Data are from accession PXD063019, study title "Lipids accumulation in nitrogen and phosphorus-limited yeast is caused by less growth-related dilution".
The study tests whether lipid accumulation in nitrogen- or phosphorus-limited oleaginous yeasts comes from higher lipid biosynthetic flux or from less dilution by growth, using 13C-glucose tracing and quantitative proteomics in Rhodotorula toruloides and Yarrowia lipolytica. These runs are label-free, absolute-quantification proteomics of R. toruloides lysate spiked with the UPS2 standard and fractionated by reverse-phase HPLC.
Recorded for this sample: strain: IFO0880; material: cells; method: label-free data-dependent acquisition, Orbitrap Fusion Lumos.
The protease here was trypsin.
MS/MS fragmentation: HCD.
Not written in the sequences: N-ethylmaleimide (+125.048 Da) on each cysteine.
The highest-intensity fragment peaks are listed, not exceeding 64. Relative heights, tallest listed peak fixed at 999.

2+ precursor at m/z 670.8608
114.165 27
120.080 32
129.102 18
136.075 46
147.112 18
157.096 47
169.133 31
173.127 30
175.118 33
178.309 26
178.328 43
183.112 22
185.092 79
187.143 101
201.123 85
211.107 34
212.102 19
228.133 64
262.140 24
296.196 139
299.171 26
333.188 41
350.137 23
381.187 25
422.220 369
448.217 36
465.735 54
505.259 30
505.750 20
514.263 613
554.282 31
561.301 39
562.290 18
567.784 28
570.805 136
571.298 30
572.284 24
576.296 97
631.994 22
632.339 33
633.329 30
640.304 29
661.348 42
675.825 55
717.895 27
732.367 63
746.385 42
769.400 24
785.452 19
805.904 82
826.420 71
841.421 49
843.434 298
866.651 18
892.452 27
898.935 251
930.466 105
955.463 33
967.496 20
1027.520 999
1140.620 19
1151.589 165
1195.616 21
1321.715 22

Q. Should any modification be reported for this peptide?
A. Negative.

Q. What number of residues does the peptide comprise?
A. Residue count: 13.

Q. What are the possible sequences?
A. LSIPSPNALDASR, probability 99%

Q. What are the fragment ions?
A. int. PS-CO (157.096), a2 (173.127), y1 (175.118), b2-H2O (183.112), int. PS (185.092), b2 (201.123), int. PN (212.102), b3-H2O (296.196), int. NAL (299.171), y3 (333.188), y8^2 (422.220), y4 (448.217), y9^2 (465.735), y10-H2O^2 (505.259), y10-NH3^2 (505.750), y10^2 (514.263), y5 (561.301), y11-NH3^2 (562.290), y11^2 (570.805), y6 (632.339), y7 (746.385), y8 (843.434), y9 (930.466), y10 (1027.520)

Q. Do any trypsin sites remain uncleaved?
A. Zero.